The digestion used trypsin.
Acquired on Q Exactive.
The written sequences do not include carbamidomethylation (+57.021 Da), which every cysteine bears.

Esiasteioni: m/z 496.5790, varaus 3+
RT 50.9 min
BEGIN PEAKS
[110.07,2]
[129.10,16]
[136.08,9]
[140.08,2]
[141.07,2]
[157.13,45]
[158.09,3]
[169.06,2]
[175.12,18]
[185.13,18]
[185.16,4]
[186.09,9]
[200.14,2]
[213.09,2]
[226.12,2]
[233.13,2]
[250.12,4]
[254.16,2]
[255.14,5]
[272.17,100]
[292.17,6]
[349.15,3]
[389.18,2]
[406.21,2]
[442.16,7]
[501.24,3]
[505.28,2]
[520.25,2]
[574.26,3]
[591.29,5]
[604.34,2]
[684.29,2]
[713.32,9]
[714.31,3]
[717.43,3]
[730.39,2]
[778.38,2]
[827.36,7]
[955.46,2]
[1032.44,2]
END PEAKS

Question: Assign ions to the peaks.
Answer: 272.17 [y(2)+], 157.13 [a(2)+], 175.12 [y(1)+], 185.13 [b(2)+], 186.09 [int. AN], 713.32 [y(6)+], 136.08 [immonium Y], 442.16 [int. PDND], 827.36 [y(7)+], 292.17 [int. YK], 255.14 [y(2)-NH3+], 158.09 [y(1)-NH3+], 501.24 [y(4)+], 349.15 [int. ANY], 406.21 [int. NYK], 254.16 [y(2)-H2O+], 520.25 [int. NYKN], 213.09 [int. PD], 955.46 [y(8)+]

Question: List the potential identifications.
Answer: ALANYKNPDNDPR (prob. 99%)